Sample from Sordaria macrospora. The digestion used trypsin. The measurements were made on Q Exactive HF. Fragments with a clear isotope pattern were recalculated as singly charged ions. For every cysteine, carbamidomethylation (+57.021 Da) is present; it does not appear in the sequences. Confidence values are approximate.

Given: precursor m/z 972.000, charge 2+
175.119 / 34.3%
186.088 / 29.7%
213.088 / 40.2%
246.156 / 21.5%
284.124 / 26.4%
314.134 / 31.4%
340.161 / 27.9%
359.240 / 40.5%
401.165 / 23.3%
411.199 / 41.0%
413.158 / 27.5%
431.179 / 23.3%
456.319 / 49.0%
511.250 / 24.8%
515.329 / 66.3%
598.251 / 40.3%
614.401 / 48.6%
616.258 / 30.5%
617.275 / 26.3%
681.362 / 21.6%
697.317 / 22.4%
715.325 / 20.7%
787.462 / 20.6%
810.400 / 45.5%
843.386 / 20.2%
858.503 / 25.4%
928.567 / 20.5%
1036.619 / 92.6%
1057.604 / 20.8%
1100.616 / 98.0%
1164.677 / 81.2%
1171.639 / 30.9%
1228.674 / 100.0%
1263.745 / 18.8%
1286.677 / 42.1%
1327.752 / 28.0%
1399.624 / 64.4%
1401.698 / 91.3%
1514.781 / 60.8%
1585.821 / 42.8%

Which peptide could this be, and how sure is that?
GGAATALDNDENTVVGVIAR
Confidence: 0.99
Also possible: nothing close

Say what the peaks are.
175.119 [y1]; 186.088 [b3]; 246.156 [y2]; 340.161 [b5-H2O]; 359.240 [y3]; 411.199 [b6-H2O]; 515.329 [y5]; 614.401 [y6]; 928.567 [y9]; 1057.604 [y10]; 1286.677 [y12]; 1401.698 [y13]; 1514.781 [y14]; 1585.821 [y15]

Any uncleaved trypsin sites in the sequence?
Zero.

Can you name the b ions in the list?
b3.